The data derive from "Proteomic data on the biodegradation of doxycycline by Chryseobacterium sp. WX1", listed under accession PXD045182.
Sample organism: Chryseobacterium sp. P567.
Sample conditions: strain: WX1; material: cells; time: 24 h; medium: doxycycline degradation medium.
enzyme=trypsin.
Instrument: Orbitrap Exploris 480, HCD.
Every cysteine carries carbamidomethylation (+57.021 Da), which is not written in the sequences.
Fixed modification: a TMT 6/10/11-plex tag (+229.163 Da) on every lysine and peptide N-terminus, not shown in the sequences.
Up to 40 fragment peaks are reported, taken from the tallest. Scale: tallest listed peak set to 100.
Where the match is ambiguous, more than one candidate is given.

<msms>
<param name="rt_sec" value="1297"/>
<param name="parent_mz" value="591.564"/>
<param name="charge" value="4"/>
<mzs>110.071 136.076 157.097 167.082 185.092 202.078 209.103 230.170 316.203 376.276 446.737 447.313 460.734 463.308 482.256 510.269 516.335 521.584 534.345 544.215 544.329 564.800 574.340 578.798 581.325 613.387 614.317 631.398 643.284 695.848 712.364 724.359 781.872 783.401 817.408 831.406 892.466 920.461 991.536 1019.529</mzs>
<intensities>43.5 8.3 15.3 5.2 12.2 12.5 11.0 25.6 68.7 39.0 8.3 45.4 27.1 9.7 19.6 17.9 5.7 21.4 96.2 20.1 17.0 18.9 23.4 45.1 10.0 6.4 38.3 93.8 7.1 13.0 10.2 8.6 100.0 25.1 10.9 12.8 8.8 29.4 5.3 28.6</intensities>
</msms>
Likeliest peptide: HDVMAHVHAYGDVAPSAK 99%
Modifications: only the fixed ones; Chemical formula: C99[13C]8H165N27[15N]2O29S; Matched intensity: 88%; Backbone bonds with an ion: 16 of 17; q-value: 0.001; Source protein: Adenylosuccinate lyase (EU348_03110, A0A411DIM8); Measured neutral mass: 2362.227 Da; Order taken from the database: H1-D2
Marked peaks: 110.071 is imm(H), 136.076 is imm(Y), 157.097 is internal PS-CO, 167.082 is internal PS-H2O, 185.092 is internal PS, 209.103 is internal AH, 230.170 is cleaved tag, 316.203 is y4^2+, 376.276 is y1, 447.313 is y2, 460.734 is b6^2+, 482.256 is b2, 510.269 is b7^2+, 516.335 is y3-H2O, 521.584 is b12^3+, 534.345 is y3, 578.798 is b8^2+, 581.325 is b3, 613.387 is y4-H2O, 614.317 is b9^2+, 631.398 is y4, 695.848 is b10^2+, 712.364 is b4, 724.359 is b11^2+, 781.872 is b12^2+, 783.401 is b5, 831.406 is b13^2+, 892.466 is a6, 920.461 is b6, 991.536 is a7, 1019.529 is b7